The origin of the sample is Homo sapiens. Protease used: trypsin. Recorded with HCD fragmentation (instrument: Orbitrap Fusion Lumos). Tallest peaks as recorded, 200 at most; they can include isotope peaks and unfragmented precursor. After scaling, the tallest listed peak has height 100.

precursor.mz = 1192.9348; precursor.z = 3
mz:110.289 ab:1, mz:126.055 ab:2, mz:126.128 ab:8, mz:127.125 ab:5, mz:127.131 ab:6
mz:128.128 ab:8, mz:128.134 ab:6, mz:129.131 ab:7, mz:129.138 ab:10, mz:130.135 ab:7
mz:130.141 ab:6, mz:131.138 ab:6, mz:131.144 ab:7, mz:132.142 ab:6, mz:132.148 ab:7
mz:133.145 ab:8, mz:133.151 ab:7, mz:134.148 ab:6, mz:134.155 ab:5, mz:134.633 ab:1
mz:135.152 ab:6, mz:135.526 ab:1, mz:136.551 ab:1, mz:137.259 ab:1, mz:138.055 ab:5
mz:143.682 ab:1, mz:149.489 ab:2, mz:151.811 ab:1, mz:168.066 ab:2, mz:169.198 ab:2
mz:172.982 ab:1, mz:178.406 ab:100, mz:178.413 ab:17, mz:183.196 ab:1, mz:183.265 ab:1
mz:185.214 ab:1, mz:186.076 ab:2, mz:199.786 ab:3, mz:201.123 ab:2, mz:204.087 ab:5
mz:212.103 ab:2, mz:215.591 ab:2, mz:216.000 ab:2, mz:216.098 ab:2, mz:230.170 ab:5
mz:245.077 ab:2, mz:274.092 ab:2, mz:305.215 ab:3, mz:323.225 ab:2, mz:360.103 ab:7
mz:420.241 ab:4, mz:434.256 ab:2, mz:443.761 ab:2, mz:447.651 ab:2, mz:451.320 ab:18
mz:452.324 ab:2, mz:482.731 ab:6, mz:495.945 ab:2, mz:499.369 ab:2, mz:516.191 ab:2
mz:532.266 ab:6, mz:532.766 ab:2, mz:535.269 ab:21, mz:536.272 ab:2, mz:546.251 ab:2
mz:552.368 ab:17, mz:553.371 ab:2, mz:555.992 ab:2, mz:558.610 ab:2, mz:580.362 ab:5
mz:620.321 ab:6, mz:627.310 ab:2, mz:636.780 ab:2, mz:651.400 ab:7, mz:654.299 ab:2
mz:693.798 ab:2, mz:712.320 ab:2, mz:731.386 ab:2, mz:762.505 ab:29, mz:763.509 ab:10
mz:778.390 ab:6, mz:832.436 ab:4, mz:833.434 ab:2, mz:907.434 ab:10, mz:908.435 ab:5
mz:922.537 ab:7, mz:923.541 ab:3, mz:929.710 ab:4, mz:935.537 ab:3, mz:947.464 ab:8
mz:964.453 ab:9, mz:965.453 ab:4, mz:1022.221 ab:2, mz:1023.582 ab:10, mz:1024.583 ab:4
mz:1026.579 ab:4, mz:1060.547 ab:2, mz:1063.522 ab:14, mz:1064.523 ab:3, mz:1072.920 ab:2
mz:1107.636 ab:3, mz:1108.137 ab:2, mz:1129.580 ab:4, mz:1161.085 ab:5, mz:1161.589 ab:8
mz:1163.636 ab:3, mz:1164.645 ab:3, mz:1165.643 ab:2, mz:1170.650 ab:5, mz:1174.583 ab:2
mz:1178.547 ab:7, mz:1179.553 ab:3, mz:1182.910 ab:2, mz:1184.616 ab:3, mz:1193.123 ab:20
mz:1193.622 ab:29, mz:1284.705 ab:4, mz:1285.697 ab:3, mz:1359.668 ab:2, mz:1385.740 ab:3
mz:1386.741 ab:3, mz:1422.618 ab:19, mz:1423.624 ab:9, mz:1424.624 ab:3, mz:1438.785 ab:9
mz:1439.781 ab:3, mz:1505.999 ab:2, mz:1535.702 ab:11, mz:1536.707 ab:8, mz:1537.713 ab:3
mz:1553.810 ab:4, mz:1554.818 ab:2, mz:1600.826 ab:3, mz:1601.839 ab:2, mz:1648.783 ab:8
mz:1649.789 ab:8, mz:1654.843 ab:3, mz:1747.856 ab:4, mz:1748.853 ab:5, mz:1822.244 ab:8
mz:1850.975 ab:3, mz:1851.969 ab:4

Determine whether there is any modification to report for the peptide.
Yes, it is modified: a TMTpro tag on the N-terminus, carbamidomethylation on C23 and a TMTpro tag on K27.

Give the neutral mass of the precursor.
3575.783 Da, the result of (m/z minus 1.00728) times 3.

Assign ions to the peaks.
y(1) +K[TMTpro] at 451.320, y(2) +T at 552.368, y(4) +PI at 762.505, y(5) +C[Carbamidomethyl] at 922.537, y(6) +T at 1023.582, y(7) +F at 1170.650, y(8) +N at 1284.705, y(9) +T at 1385.740, y(11) +SQ at 1600.826, b(1) +[TMTpro]-E at 434.256, b(3) +AD at 620.321, b(5) +GT at 778.390, b(6) +E at 907.434, b(7) +G at 964.453, b(8) +V at 1063.522, b(9) +D at 1178.547, b(11) +ED at 1422.618, b(12) +I at 1535.702, b(13) +I at 1648.783, b(14) +V at 1747.856, internal DED at 360.103, tag ion at 305.215, reporter ion at 126.128, reporter ion at 127.125, reporter ion at 127.131, reporter ion at 128.128, reporter ion at 128.134, reporter ion at 129.131, reporter ion at 129.138, reporter ion at 130.135, reporter ion at 130.141, reporter ion at 131.138, reporter ion at 131.144, reporter ion at 132.142, reporter ion at 132.148, reporter ion at 133.145, reporter ion at 133.151, reporter ion at 134.148, reporter ion at 134.155, reporter ion at 135.152, y(1) 13C at 452.324, y(2) 13C at 553.371, y(4) 13C at 763.509, b(6) 13C at 908.435, y(5) 13C at 923.541, b(7) 13C at 965.453, y(6) 13C at 1024.583, b(8) 13C at 1064.523, b(9) 13C at 1179.553, y(8) 13C at 1285.697, y(9) 13C at 1386.741, b(11) 13C at 1423.624, b(11) 13C2 at 1424.624, b(12) 13C at 1536.707, b(12) 13C2 at 1537.713, y(11) 13C at 1601.839, b(13) 13C at 1649.789, b(14) 13C at 1748.853

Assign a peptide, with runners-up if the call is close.
- [TMTpro]-EADGTEGVDEDIIVTQSQTNFTC[Carbamidomethyl]PITK[TMTpro]: 0.99

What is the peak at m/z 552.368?
The ion y(2) gives the peak at m/z 552.368; it corresponds to the last 2 residues (TK), charge 1+.